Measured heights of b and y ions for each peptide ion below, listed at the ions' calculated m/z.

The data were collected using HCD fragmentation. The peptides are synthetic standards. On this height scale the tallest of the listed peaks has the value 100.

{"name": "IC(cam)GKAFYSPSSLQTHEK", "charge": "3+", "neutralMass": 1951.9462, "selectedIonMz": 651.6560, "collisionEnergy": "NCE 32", "mz": [147.1128, 207.1108, 274.1220, 276.1554, 331.1435, 378.2060, 413.2143, 421.7220, 459.2384, 464.2233, 465.2380, 512.7497, 513.7643, 514.2620, 530.2755, 556.2657, 557.2804, 642.3206, 656.3237, 677.3439, 720.3530, 755.4046, 811.9123, 839.4063, 840.4073, 840.4230, 842.4366, 920.4384, 927.4393, 929.4687, 1026.5215, 1111.5240, 1113.5535, 1276.6168, 1423.6852, 1494.7223], "int": [26, 1, 36, 18, 5, 5, 40, 8, 6, 8, 7, 3, 99, 89, 12, 5, 19, 46, 3, 15, 3, 33, 5, 4, 39, 39, 72, 23, 34, 75, 100, 3, 29, 12, 5, 4], "ion": ["y1", "y3 2+", "b2", "y2", "b3", "y6 2+", "y3", "y7 2+", "b4", "b8 2+", "y8 2+", "b9 2+", "y9 2+", "y4", "b5", "b10 2+", "y10 2+", "y5", "b12 2+", "b6", "b13 2+", "y6", "y14 2+", "b15 2+", "b7", "y15 2+", "y7", "y16 2+", "b8", "y8", "y9", "b10", "y10", "y11", "y12", "y13"]}

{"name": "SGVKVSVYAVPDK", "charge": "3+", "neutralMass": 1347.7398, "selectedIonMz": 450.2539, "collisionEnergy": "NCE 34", "mz": [145.0608, 147.1128, 180.0999, 229.6341, 244.1292, 262.1397, 279.6659, 346.6843, 359.1925, 372.2242, 458.2609, 471.2926, 489.2687, 529.2980, 553.3162, 558.3246, 657.3930, 692.3614, 791.4298, 820.4564, 878.4618, 891.4935, 977.5302, 990.5618], "int": [2, 15, 1, 1, 4, 17, 1, 2, 100, 3, 14, 7, 1, 15, 1, 16, 16, 7, 1, 3, 1, 2, 1, 1], "ion": ["b2", "y1", "y3 2+", "y4 2+", "b3", "y2", "b6 2+", "y6 2+", "y3", "b4", "y4", "b5", "y9 2+", "y5", "y10 2+", "b6", "b7", "y6", "y7", "b8", "y8", "b9", "y9", "b10"]}

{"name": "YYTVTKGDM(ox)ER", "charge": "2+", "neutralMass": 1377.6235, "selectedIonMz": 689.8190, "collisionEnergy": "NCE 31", "mz": [175.1190, 304.1616, 327.1339, 376.1738, 426.6976, 428.1816, 451.1969, 476.2318, 526.7557, 527.2500, 566.2239, 608.2874, 623.2454, 628.2977, 751.3403, 813.4141, 852.3880, 928.4411, 951.4564, 1052.5040, 1215.5674], "int": [11, 2, 55, 2, 19, 49, 20, 15, 73, 18, 5, 37, 65, 3, 42, 2, 100, 7, 37, 55, 2], "ion": ["y1", "y2", "b2", "y6 2+", "y7 2+", "b3", "y3", "y8 2+", "y9 2+", "b4", "y4", "y10 2+", "y5", "b5", "y6", "b7", "y7", "b8", "y8", "y9", "y10"]}